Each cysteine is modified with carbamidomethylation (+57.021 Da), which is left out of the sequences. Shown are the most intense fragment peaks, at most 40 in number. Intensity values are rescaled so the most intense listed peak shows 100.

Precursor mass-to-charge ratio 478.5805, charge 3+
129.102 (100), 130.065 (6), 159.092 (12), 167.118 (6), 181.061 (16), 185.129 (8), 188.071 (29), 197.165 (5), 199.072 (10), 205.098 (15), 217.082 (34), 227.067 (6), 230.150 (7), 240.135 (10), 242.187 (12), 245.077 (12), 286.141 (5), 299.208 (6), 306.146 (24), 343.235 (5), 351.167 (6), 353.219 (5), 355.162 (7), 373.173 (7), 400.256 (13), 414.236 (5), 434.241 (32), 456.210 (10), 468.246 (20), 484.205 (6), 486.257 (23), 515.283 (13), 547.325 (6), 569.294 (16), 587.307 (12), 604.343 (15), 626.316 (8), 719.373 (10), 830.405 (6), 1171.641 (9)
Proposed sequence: DEKLTQDGLKTW - 0.99
Modified residues: none
Molecular formula: C63H100N16O22
Calculated mass: 1432.7198 Da
Matched intensity: 56%
Bond coverage: 10 of 11
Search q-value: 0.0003
Taxon: Caenorhabditis elegans
Order not shown by the fragments: D1-E2
Peak annotations:
129.102 100 ?
130.065 6 ?
159.092 12 immonium W
167.118 6 ?
181.061 16 ?
185.129 8 ?
188.071 29 ?
197.165 5 ?
199.072 10 ?
205.098 15 y1
217.082 34 a2
227.067 6 b2-H2O
230.150 7 int. KT
240.135 10 ?
242.187 12 int. KL
245.077 12 b2
286.141 5 int. DGL
299.208 6 int. GLK
306.146 24 y2
343.235 5 int. KLT
351.167 6 ?
353.219 5 ?
355.162 7 b3-H2O
373.173 7 b3
400.256 13 int. GLKT
414.236 5 int. DGLK
434.241 32 y3
456.210 10 ?
468.246 20 b4-H2O
484.205 6 ?
486.257 23 b4
515.283 13 ?
547.325 6 y4
569.294 16 b5-H2O
587.307 12 b5
604.343 15 y5
626.316 8 ?
719.373 10 y6
830.405 6 ?
1171.641 9 y10-H2O

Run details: Species: Caenorhabditis elegans. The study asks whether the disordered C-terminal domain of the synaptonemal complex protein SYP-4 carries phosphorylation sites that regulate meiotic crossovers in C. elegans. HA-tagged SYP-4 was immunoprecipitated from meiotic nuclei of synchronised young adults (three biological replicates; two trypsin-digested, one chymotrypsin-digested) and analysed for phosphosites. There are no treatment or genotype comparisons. Meiotic nuclei isolated from young adults; anti-HA immunoprecipitation of SYP-4::HA, SDS-PAGE, in-gel trypsin or chymotrypsin digestion; nanoLC C18 (HSS T3) coupled to Orbitrap Fusion Lumos, positive mode, data-dependent MS/MS; Mascot search with phospho (STY). Sample conditions: strain: syp-4::ha(ie29); gfp::cosa-1(meIs8); genotype: HA-tagged SYP-4, GFP-tagged COSA-1; material: meiotic nuclei from germline; time: young adult (48 hours after L1); medium: peptone-enriched nematode growth medium with E. coli OP50; treatment: bait: anti-HA antibody (SYP-4::HA); extract: anti-HA immunoprecipitation, in-gel digestion. Protease used: chymotrypsin.